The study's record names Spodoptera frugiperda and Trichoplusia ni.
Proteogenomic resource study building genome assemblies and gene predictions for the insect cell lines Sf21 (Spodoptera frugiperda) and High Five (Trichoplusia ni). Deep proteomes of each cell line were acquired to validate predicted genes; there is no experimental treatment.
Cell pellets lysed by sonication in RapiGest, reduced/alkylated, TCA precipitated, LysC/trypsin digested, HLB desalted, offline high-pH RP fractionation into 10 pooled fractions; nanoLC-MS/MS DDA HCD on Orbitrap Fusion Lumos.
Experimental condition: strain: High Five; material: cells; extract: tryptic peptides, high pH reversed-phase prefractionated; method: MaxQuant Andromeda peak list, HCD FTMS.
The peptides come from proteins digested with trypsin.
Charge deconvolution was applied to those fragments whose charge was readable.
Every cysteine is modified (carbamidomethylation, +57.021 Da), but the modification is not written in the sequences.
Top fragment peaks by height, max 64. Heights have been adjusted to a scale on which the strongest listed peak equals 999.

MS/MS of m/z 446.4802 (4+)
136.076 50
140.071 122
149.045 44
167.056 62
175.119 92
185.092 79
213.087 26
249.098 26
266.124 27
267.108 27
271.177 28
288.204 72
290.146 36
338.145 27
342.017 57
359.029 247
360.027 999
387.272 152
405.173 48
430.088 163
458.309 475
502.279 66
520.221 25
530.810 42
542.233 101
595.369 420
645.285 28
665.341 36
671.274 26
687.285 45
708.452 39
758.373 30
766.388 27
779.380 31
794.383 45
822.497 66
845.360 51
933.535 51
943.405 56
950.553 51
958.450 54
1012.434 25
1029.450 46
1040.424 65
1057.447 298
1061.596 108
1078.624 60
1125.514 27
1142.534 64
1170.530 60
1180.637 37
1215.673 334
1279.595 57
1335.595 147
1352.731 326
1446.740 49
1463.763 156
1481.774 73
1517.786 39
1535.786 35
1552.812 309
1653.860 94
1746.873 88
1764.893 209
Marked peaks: y1 175.119, y2 288.204, y3 387.272, y4 458.309, y5 595.369, y6 708.452, y7 822.497, y8 950.553, y10 1215.673, y11 1352.731, y12 1481.774, y13 1552.812, y14 1653.860, y2-NH3 271.177, y8-NH3 933.535, y9-NH3 1061.596, y12-H2O 1463.763, y13-NH3 1535.786, b2-H2O 213.087, b6-H2O 687.285, b8-H2O 943.405, b9-H2O 1057.447, b10-H2O 1170.530, int EH-H2O 249.098, int HQ 266.124, int EH 267.108, int AEH 338.145
Best candidate: ETAEHHQQNIHAVLR (0.99)
Mods: none
Chemical formula: C75H119N27O24
Explained intensity: 51%
Bonds covered: 13 of 14
Taxon: Trichoplusia ni
Precursor neutral mass: 1781.892 Da
Residues the ladder does not order: H6-Q7